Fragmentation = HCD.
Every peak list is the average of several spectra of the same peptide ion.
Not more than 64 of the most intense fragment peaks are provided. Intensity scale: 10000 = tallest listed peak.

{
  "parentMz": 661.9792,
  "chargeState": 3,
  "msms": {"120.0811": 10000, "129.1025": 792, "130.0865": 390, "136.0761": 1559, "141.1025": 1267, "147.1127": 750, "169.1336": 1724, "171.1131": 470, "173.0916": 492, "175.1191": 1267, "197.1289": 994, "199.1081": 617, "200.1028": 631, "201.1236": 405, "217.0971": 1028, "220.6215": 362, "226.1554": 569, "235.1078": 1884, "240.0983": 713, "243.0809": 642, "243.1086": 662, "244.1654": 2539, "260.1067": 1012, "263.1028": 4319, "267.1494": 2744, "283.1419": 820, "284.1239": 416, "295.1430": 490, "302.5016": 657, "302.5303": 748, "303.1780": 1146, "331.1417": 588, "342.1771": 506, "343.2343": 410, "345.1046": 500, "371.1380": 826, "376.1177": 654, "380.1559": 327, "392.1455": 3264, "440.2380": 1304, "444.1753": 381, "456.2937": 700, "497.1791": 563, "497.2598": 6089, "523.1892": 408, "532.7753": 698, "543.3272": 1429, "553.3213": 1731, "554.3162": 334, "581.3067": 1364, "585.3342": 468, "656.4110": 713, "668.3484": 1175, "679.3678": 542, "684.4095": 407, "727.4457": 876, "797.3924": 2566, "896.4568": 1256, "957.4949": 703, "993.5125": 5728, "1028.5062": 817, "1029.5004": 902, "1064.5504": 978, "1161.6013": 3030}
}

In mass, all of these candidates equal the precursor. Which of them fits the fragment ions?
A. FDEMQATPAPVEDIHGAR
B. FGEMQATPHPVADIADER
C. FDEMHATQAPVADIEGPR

Choose A, FDEMQATPAPVEDIHGAR.

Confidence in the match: high
Marked peaks: 120.08 (immonium F), 169.13 (internal-PV-CO), 171.11 (internal-TP-CO), 173.09 (internal-AT), 175.12 (y1), 197.13 (internal-PV), 199.11 (internal-TP), 200.10 (internal-QA), 220.62 (y4++), 235.11 (a2), 260.11 (internal-MQ), 263.10 (b2), 303.18 (y3), 331.14 (internal-MQA), 376.12 (internal-DEM), 392.15 (b3), 440.24 (y4), 497.26 (y9++), 523.19 (b4), 532.78 (y10++), 553.32 (y5), 554.32 (y5 iso1), 581.31 (y11++), 668.35 (y6), 797.39 (y7), 896.46 (y8), 993.51 (y9), 1064.55 (y10), 1161.60 (y11)